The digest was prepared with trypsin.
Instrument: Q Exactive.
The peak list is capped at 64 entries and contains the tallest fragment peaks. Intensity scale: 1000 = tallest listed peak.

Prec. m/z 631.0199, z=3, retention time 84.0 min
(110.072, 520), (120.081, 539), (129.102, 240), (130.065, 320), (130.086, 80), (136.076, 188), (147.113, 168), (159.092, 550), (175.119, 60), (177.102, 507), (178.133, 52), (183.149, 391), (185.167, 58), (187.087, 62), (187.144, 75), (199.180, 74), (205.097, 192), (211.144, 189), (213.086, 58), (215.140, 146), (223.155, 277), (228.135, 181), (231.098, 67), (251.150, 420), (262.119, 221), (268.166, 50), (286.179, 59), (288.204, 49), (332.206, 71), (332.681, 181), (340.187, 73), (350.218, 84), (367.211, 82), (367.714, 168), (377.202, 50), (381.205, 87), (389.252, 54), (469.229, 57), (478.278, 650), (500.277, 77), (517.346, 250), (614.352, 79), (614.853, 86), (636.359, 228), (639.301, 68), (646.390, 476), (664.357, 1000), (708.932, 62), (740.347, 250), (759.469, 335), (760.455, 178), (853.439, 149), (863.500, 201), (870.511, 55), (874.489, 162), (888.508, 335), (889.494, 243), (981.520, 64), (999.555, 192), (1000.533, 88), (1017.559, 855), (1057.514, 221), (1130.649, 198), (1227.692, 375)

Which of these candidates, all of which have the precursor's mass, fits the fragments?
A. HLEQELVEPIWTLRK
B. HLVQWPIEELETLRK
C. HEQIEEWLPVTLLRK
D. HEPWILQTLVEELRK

Result: B, HLVQWPIEELETLRK.

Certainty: confident
Fragment ions: immonium H = 110.072, y1-H2O = 129.102, y1-NH3 = 130.086, y1 = 147.113, immonium W = 159.092, internal-PI-CO = 183.149, internal-TL-CO = 187.144, internal-PI = 211.144, internal-ET-H2O = 213.086, internal-TL = 215.140, a2 = 223.155, internal-VQ = 228.135, internal-ET = 231.098, b2 = 251.150, b3-H2O = 332.206, b5++ = 332.681, internal-PIE = 340.187, b3 = 350.218, b6++ = 381.205, internal-PIEE = 469.229, b4 = 478.278, y8-H2O++ = 500.277, y4 = 517.346, y10++ = 614.352, y10++ isotope = 614.853, a5 = 636.359, y5 = 646.390, b5 = 664.357, y6 = 759.469, y7-H2O = 870.511, b7 = 874.489, y7 = 888.508, y8-H2O = 999.555, y8-NH3 = 1000.533, y8 = 1017.559, y9 = 1130.649, y10 = 1227.692